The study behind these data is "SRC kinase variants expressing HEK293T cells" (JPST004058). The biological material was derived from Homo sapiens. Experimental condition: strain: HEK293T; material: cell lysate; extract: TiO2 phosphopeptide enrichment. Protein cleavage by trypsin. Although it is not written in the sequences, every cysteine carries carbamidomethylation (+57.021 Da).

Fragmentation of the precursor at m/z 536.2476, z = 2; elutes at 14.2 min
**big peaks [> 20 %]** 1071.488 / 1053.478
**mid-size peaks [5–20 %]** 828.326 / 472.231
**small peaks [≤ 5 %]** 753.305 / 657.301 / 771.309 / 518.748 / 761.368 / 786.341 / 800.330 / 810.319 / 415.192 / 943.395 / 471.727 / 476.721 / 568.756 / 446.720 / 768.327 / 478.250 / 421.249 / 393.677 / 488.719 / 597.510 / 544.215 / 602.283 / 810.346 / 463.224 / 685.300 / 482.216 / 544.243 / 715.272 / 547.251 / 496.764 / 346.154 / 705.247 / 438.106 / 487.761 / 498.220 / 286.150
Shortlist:
- ERELY[+79.9663]GPK (very high, 99%)
Modified residues: phosphorylation on Y5
Formula: C44H71N12O17P
Calculated monoisotopic mass: 1070.4798 Da
Mass error: +0.8 ppm
Intensity explained: 57%
Cleavages seen: 6 of 7
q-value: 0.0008
Protein's organism: Homo sapiens
Precursor neutral mass: 1070.481 Da
Order taken from the database: P7-K8
Fragment ions:
p	1071.488
b6	828.326
y5	657.301
b5	771.309
y6	786.341
a6	800.330
b6-H2O	810.319
b3	415.192
y7++	471.727
y6-H2O	768.327
y6++	393.677
y4	544.215
b2	286.150